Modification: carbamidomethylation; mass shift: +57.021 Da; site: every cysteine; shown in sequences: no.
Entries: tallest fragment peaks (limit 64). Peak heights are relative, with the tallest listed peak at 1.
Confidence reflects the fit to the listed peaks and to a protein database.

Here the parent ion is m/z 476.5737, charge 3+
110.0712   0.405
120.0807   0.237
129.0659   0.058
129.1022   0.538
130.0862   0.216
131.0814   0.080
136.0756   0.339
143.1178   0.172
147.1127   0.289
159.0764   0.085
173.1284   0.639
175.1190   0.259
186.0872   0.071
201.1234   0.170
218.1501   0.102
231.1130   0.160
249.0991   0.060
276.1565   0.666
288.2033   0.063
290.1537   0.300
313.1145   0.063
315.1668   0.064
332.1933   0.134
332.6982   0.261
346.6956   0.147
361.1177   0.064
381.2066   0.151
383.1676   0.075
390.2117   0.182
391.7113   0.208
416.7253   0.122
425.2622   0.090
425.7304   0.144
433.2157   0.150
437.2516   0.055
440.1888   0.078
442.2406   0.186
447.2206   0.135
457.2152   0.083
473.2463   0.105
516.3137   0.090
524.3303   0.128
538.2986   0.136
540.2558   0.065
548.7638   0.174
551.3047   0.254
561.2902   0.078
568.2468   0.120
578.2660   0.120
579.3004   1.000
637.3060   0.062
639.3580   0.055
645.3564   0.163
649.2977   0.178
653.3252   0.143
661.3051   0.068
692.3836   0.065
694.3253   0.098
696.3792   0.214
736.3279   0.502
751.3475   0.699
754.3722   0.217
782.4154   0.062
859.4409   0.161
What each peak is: H immonium = 110.0712; y1-H2O = 129.1022; y1-NH3 = 130.0862; SA-CO internal = 131.0814; a2 = 143.1178; y1 = 147.1127; SA internal = 159.0764; NA internal = 186.0872; y2-NH3 = 201.1234; y2 = 218.1501; b5^2 = 290.1537; y3-NH3 = 315.1668; y3 = 332.1933; b6^2 = 346.6956; MDN internal = 361.1177; b7-H2O^2 = 381.2066; b7^2 = 390.2117; b8-H2O^2 = 416.7253; b8^2 = 425.7304; b4 = 442.2406; y4 = 447.2206; b10-NH3^2 = 540.2558; b10^2 = 548.7638; a5 = 551.3047; b5-H2O = 561.2902; y5 = 578.2660; b5 = 579.3004; y6 = 649.2977; b6 = 692.3836; y7 = 736.3279
Candidates:
1. GIRDHLSAMDNAK, probability 99%
Modifications: none | Elemental formula: C58H98N20O20S | Bond coverage: 9 of 12 | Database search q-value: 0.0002
Probable co-eluting peptide: QFSADKTDTYVR, 3+, precursor 477.57. Ions: y1 = 175.1190; y3 = 437.2516; y4 = 538.2986; y5 = 653.3252; y6 = 754.3722

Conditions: The sample was digested using trypsin. Instrument: Orbitrap Exploris 480; fragmentation: HCD.